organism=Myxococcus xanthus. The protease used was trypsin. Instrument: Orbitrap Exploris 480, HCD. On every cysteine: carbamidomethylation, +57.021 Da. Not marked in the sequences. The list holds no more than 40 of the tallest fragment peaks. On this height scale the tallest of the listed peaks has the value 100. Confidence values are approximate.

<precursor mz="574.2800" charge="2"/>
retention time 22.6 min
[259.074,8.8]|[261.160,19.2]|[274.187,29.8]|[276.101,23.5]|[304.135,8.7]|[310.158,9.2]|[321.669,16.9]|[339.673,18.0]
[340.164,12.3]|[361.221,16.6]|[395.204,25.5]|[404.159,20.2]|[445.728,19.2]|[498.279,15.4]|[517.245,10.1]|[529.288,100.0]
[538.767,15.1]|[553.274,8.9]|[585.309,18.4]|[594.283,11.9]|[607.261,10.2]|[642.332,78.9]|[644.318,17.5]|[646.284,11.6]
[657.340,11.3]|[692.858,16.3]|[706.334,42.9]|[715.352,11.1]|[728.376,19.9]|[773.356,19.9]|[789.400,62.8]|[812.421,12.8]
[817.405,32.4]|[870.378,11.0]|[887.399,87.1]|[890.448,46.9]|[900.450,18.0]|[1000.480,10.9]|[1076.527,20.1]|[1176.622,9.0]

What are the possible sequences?
1) FLNEDPWAR: 99%

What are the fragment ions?
261.160 is b2; 529.288 is y4; 644.318 is y5; 773.356 is y6; 870.378 is y7-NH3; 887.399 is y7; 1000.480 is y8

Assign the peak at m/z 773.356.
m/z 773.356: y6, the last 6 residues (EDPWAR), charge 1+.

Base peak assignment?
That's y4 at m/z 529.288, in other words the last 4 residues (PWAR), charge 1+.